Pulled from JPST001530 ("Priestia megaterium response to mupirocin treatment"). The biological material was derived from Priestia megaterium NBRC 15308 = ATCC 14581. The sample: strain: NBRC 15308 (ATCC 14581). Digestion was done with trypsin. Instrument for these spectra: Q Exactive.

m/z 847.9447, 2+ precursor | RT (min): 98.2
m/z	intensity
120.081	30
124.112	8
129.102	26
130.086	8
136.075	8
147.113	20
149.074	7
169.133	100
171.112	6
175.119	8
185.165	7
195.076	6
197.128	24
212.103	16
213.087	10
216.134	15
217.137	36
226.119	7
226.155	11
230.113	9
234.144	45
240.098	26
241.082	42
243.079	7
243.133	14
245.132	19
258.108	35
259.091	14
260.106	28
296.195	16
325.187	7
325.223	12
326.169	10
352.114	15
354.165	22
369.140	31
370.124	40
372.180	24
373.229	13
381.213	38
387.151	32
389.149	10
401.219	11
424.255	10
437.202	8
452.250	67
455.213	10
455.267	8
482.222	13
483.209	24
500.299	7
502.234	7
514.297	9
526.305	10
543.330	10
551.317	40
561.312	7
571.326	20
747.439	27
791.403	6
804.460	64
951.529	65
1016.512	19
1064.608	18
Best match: LMQEEIFGPVVAFSK, probability 99%
Modified residues: none
Calculated mass: 1693.8749 Da
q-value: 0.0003
Peaks accounted for: 147.113 y1, 234.144 y2, 381.213 y3, 452.250 y4, 551.317 y5, 747.439 y7, 804.460 y8, 951.529 y9, 1064.608 y10, 791.403 y14++, 245.132 b2, 502.234 b4, 129.102 y1-H2O, 130.086 y1-NH3, 216.134 y2-H2O, 217.137 a2, 296.195 PVV internal, 369.140 QEE-H2O internal, 387.151 QEE internal, 389.149 MQE internal, 401.219 FGPV internal, 120.081 imm. F